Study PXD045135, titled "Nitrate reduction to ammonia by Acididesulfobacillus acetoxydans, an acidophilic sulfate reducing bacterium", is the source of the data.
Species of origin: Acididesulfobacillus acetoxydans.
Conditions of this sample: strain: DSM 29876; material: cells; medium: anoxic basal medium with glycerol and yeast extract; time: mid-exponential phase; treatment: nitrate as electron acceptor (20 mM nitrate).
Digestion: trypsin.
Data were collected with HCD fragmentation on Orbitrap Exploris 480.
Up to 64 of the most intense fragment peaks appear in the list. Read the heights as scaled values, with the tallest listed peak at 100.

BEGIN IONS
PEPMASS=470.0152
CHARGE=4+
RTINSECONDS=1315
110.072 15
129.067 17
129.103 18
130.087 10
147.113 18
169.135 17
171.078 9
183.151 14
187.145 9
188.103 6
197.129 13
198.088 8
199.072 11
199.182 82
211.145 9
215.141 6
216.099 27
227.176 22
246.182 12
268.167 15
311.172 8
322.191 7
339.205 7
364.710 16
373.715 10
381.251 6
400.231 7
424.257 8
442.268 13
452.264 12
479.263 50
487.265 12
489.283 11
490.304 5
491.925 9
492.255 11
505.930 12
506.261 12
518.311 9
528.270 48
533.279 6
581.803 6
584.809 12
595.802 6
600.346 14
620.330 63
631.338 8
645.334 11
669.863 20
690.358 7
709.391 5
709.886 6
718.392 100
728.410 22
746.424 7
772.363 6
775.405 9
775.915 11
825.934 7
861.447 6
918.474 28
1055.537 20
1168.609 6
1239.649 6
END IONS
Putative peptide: LLTNPVALHGDEKGWVK
Reliability: very high, 99%
Close rivals: none found
Modified residues: none | Precursor error: +5.9 ppm | Matched intensity: 79% | Backbone bonds with an ion: 13 of 16 | Order not shown by the fragments: E12-K13, G14-W15
Identified fragments: [(147.11, "y1"), (246.18, "y2"), (489.28, "y4"), (746.42, "y6"), (373.72, "y6²⁺"), (861.45, "y7"), (918.47, "y8"), (1055.54, "y9"), (528.27, "y9²⁺"), (1168.61, "y10"), (584.81, "y10²⁺"), (1239.65, "y11"), (620.33, "y11²⁺"), (669.86, "y12²⁺"), (718.39, "y13²⁺"), (479.26, "y13³⁺"), (775.41, "y14²⁺"), (825.93, "y15²⁺"), (227.18, "b2"), (442.27, "b4"), (129.10, "y1-H2O"), (130.09, "y1-NH3"), (600.35, "y5-NH3"), (728.41, "y6-H2O"), (364.71, "y6-H2O²⁺"), (709.39, "y13-H2O²⁺"), (709.89, "y13-NH3²⁺"), (424.26, "b4-H2O"), (199.18, "a2"), (169.14, "PV-CO internal"), (187.15, "LT-CO internal"), (188.10, "TN-CO internal"), (197.13, "PV internal"), (198.09, "TN-H2O internal"), (215.14, "LT internal"), (216.10, "TN internal"), (268.17, "PVA internal"), (311.17, "NPV internal"), (322.19, "ALH internal"), (381.25, "PVAL internal"), (518.31, "PVALH internal"), (110.07, "imm H")]